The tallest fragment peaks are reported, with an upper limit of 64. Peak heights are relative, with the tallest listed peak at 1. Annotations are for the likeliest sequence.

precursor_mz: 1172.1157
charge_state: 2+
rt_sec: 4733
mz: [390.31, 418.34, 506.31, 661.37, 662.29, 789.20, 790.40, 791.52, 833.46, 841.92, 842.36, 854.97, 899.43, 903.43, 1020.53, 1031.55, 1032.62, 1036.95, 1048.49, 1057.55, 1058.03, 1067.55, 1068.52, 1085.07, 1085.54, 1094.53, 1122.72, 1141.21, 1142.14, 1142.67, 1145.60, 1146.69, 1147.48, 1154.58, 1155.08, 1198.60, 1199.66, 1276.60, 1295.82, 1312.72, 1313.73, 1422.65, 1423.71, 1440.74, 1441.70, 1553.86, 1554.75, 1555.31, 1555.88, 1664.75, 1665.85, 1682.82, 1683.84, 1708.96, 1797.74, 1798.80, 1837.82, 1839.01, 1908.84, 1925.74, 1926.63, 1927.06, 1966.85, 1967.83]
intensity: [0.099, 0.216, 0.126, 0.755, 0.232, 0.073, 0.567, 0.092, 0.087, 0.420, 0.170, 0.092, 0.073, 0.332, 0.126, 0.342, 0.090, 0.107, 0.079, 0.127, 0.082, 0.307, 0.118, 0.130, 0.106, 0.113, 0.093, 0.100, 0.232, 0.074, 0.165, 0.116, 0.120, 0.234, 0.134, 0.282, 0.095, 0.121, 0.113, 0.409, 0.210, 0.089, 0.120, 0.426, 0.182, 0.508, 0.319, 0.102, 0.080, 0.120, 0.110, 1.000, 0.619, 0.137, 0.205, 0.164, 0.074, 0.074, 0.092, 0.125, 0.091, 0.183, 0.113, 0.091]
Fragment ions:
390.31,a1
418.34,b1
506.31,y4
661.37,b3
662.29,b3 isotope
790.40,b4
791.52,b4 isotope
841.92,y11++
854.97,b9++
899.43,y12++
903.43,b5
1031.55,b6
1032.62,b6 isotope
1067.55,y6
1068.52,y6 isotope
1085.07,b13++
1145.60,b7
1146.69,b7 isotope
1198.60,y7
1199.66,y7 isotope
1276.60,b8
1312.72,y8
1313.73,y8 isotope
1422.65,y9-H2O
1423.71,y9-NH3
1440.74,y9
1441.70,y9 isotope
1553.86,y10
1554.75,y10 isotope
1664.75,y11-H2O
1682.82,y11
1683.84,y11 isotope
1708.96,b9
1797.74,y12
1798.80,y12 isotope
1837.82,b10
1839.01,b10 isotope
1908.84,y13-NH3
Top candidate: (tmtpro)-LQDEIQNMK(tmtpro)EEMAR (0.99)
PTMs: a TMTpro tag on the N-terminus and a TMTpro tag on K9
Molecular formula: C86[13C]14H169N23[15N]4O32S2
Mass error: -2.2 ppm
Explained intensity: 76%
Source protein: Vimentin (VIM, P08670)
Protein positions: 365-378
Observed mass: 2342.217 Da

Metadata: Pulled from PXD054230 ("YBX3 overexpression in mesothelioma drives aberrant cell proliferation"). Sample origin: Homo sapiens. The study examines changes in RNA-binding proteins in malignant pleural mesothelioma using orthogonal organic phase separation (OOPS). Interfaces (RNA-bound proteins) and inputs (total proteome) of three patient-derived mesothelioma cell lines and healthy primary control cells grown under standard conditions were TMT-multiplexed and analysed, with each deposited result covering all cell lines. Recorded for this sample: material: cultured cells; mixed conditions: mesothelioma patient-derived cell lines 7T, 8T, 13T and healthy primary control cells. The proteins had been digested by trypsin. Instrument = Orbitrap Fusion Lumos; fragmentation = CID. MS2 resolution: low (0.5 m/z tolerance).